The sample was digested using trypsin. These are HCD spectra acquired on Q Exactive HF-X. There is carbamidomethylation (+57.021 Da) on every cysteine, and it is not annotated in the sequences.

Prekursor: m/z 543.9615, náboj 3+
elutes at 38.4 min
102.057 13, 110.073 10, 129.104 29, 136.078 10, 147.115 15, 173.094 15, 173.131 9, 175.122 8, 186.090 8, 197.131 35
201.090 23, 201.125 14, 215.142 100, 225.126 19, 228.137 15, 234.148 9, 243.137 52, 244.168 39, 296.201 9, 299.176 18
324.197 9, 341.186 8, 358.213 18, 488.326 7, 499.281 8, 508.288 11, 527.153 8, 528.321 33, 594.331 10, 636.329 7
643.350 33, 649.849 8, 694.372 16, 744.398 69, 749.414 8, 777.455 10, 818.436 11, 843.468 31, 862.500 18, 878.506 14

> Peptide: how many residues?
15 residues in total.

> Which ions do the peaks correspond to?
175.122: y1+ +R | 488.326: y4+ +SIL | 777.455: y7+ +STT | 878.506: y8+ +T | 508.288: y9++ +H | 594.331: y11++ +AT | 694.372: y13++ +AE | 243.137: b2+ +EL | 499.281: y9-H2O++ | 649.849: y12-H2O++ | 225.126: b2-H2O+ | 102.057: a1+ | 215.142: a2+ | 110.073: H immonium

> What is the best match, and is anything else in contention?
ELAEATHTSTTSILR
How sure: confident, 99%
Other possibilities: nothing close

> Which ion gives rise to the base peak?
It is a2+ at m/z 215.142: the first 2 residues (EL), charge 1+, minus CO.

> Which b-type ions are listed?
b2.

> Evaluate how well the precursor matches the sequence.
The deviation from the calculated m/z of 543.9529 is +15.8 ppm.

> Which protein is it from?
MurR/RpiR family transcriptional regulator (RAK27_07065, A0AAW9K598, Carnobacterium maltaromaticum), residues 35 to 49.